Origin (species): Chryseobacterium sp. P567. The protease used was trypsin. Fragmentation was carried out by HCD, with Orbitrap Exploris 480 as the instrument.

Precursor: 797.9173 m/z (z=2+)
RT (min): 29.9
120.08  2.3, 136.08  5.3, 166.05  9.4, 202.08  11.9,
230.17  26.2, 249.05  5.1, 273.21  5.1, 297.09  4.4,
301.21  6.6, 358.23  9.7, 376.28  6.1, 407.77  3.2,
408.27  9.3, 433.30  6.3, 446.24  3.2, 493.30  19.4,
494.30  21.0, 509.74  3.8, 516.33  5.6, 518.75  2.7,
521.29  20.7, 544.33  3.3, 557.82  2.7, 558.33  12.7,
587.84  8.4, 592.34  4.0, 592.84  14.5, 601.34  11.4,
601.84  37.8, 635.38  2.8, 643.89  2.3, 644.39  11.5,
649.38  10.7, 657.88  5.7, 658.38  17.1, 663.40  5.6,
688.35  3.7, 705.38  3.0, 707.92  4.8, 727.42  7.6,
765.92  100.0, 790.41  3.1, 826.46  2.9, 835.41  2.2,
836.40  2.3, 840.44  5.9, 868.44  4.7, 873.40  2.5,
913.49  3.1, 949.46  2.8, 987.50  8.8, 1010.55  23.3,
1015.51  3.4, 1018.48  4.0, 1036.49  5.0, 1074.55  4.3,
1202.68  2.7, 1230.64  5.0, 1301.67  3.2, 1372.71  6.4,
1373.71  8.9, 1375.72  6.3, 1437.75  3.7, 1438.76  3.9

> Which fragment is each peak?
376.28 [y1], 433.30 [y2], 1074.55 [y7], 301.21 [b1], 358.23 [b2], 521.29 [b3], 705.38 [b5], 868.44 [b6], 1015.51 [b7], 516.33 [y3-CH4SO], 663.40 [y4-CH4SO], 826.46 [y5-CH4SO], 913.49 [y6-CH4SO], 1010.55 [y7-CH4SO], 1230.64 [y9-CH4SO], 273.21 [a1], 493.30 [a3], 840.44 [a6], 765.92 [p-CH4SO++], 120.08 [F immonium], 136.08 [Y immonium], 230.17 [cleaved tag]

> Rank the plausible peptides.
[TMT6plex]-AGYPSYFM[Oxidation]GK[TMT6plex]
Estimated probability: 0.99
Other possibilities: none found

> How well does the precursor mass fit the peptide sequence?
m/z calculated: 797.9206. Resulting error: -4.2 ppm.

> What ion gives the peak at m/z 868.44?
Peak m/z 868.44 -> b6: the first 6 residues (AGYPSY), charge 1+.